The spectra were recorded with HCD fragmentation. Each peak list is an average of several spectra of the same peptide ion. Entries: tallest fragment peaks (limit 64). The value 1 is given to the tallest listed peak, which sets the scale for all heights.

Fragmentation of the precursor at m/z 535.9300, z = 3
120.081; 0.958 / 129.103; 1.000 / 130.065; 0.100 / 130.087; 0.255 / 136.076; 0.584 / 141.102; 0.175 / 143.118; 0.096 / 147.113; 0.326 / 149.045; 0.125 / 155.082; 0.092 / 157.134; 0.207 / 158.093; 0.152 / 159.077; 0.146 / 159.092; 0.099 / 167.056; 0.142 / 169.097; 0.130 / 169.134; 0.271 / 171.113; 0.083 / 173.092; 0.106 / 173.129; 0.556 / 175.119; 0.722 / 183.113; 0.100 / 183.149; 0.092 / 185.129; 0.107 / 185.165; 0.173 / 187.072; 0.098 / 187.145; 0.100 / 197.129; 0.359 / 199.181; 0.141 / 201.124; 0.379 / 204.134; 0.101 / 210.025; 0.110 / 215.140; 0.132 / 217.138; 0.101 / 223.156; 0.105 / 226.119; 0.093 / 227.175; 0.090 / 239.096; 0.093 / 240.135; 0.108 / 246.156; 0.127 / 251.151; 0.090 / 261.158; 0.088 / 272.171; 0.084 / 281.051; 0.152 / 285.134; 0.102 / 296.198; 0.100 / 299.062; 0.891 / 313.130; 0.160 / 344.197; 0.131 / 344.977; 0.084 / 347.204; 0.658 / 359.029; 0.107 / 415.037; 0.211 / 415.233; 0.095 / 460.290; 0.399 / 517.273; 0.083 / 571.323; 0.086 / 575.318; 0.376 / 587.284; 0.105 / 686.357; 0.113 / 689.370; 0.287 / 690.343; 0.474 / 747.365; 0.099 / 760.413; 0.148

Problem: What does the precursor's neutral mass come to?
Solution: Multiplying (m/z − 1.00728) by 3 gives a neutral mass of 1604.768 Da.

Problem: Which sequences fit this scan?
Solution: {"VPVFAGDTEDDITAR": 0.99}

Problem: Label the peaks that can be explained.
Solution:
mz,ion
120.081,F immonium
175.119,y1+
347.204,y3+
690.343,y6+
460.290,y4+
575.318,y5+
197.129,b2+
169.134,a2+
158.093,y1-NH3+
344.197,PVF internal
246.156,y2+
686.357,b7+
587.284,PVFAGD internal
296.198,b3+
415.233,PVFA internal
571.323,b6+